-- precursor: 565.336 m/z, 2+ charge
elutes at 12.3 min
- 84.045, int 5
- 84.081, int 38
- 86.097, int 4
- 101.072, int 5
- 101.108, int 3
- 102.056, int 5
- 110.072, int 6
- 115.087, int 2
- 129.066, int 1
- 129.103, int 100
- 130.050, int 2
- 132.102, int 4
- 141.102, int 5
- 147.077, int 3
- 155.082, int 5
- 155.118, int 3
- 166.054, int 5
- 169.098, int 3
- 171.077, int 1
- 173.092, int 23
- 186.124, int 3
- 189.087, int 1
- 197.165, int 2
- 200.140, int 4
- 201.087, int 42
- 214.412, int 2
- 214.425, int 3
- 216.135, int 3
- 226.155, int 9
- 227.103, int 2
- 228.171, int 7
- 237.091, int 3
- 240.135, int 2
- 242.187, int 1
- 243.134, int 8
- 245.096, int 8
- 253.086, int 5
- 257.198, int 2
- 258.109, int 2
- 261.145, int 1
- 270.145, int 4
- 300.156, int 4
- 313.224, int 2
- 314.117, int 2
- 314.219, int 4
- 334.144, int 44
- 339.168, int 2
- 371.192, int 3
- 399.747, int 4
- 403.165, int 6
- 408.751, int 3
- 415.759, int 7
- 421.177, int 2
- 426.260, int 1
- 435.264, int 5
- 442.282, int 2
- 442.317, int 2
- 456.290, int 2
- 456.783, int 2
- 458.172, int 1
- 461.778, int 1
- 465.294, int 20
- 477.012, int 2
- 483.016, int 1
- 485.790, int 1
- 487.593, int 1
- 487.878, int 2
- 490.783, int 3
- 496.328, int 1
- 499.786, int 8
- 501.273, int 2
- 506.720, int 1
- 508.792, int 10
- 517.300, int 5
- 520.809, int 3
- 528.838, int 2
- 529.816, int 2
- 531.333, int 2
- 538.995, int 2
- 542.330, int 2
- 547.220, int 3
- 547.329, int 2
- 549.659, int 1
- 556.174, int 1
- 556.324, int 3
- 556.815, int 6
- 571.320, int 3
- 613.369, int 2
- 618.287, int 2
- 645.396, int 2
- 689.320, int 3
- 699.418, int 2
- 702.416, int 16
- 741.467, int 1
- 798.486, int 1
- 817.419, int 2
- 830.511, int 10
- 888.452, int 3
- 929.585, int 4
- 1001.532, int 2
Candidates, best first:
- AEVKGKKQEL: firm
Chemical formula: C49H88N14O16
Calculated mass: 1128.6503 Da
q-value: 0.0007
Protein: Kinetochore protein Spc25 (SPC25, Q9HBM1)
Residues: 87-96
Protein's organism: Homo sapiens
Ion assignments: 84.05: imm. E-18, 84.08: imm. K-17, 86.10: imm. L/I, 101.07: imm. Q, 101.11: imm. K, 102.06: imm. E, 132.10: y1, 173.09: a2, 201.09: b2, 243.13: y2-18, 261.15: y2, 300.16: b3, 314.22: int. KGK, 371.19: y3-18, 415.76: y7^2, 426.26: b8-18^2, 435.26: b8^2, 442.28: int. GKKQ, 442.32: int. KGKK, 456.29: y8-18^2, 456.78: y8-17^2, 465.29: y8^2, 490.78: b9-18^2, 499.79: b9^2, 517.30: y4, 520.81: y9-18^2, 529.82: y9^2, 556.32: precursor-18^2, 556.82: precursor-17^2, 613.37: b6, 645.40: y5, 702.42: y6, 741.47: b7, 830.51: y7, 929.59: y8

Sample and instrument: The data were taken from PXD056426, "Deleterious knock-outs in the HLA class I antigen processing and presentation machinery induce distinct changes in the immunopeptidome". Source species: Homo sapiens. Sample details: strain: HAP1; material: cultured cells; extract: HLA class I immunopeptides (W6/32 immunoprecipitation). The workflow contained no protease digestion step. The spectra come from Q Exactive HF, and fragmentation was by HCD.